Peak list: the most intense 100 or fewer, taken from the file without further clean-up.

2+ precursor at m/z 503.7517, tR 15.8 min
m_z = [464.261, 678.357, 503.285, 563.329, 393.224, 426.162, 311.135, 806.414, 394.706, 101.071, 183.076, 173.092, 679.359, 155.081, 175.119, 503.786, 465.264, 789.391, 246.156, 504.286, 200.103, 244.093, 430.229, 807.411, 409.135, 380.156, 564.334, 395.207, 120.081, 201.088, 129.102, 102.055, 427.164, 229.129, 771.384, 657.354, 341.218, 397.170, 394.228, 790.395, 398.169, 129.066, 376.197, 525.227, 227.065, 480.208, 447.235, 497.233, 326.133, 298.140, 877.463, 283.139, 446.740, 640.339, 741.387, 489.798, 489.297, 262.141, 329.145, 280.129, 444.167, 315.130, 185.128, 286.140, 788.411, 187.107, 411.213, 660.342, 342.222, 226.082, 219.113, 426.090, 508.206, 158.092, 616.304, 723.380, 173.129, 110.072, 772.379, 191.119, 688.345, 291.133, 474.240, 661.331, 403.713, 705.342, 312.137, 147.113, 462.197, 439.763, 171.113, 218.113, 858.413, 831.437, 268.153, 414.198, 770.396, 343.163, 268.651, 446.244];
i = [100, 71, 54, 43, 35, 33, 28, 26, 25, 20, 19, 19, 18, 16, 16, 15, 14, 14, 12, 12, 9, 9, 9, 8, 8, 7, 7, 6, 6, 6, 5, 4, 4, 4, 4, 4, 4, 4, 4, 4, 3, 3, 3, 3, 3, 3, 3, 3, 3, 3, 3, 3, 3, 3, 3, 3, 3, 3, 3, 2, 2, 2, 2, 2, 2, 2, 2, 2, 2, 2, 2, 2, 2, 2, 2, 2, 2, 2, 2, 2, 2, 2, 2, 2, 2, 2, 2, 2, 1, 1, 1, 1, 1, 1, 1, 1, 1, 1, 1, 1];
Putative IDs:
#1 EAQDVAFAR: near certain, 99%
Formula: C43H67N13O15
Calculated monoisotopic mass: 1005.4880 Da
Error: +0.9 ppm
Matched intensity: 73%
Backbone bonds with an ion: 7 of 8
Protein: TatD-related deoxyribonuclease (Amuc_0988, B2UQT2)
Location: 79-87
Protein's organism: Akkermansia muciniphila
Residues whose order the peaks leave open: E1-A2
Fragment assignments:
ion	m/z
y4+	464.261
y6+	678.357
y5+	563.329
y3+	393.224
b4-H2O+	426.162
b3-H2O+	311.135
y7+	806.414
y7-H2O++	394.706
Imm-Q	101.071
b2-H2O+	183.076
a2+	173.092
y6+ isotope	679.359
y1+	175.119
y4+ isotope	465.264
y7-NH3+	789.391
y2+	246.156
internal AQ	200.103
internal QD	244.093
y8-H2O++	430.229
y7+ isotope	807.411
y5+ isotope	564.334
y7-H2O++ isotope	395.207
Imm-F	120.081
b2+	201.088
a1+	102.055
b4-H2O+ isotope	427.164
y2-NH3+	229.129
y3+ isotope	394.228
y7-NH3+ isotope	790.395
y3-NH3+	376.197
b5-H2O+	525.227
y4-NH3+	447.235
b3+	329.145
b4+	444.167
internal AQD	315.130
internal DVA	286.140
y7-H2O+	788.411
y6-H2O+	660.342
internal AF	219.113
y1-NH3+	158.092
internal AF-CO	191.119
y6-NH3+	661.331
y7++	403.713
b3-H2O+ isotope	312.137
internal VA	171.113
internal AQDV	414.198
internal QDV	343.163

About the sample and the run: Taxon: Akkermansia muciniphila ATCC BAA-835. The peptides result from digestion with trypsin. Precursors were fragmented using HCD; instrument: Orbitrap Exploris 480.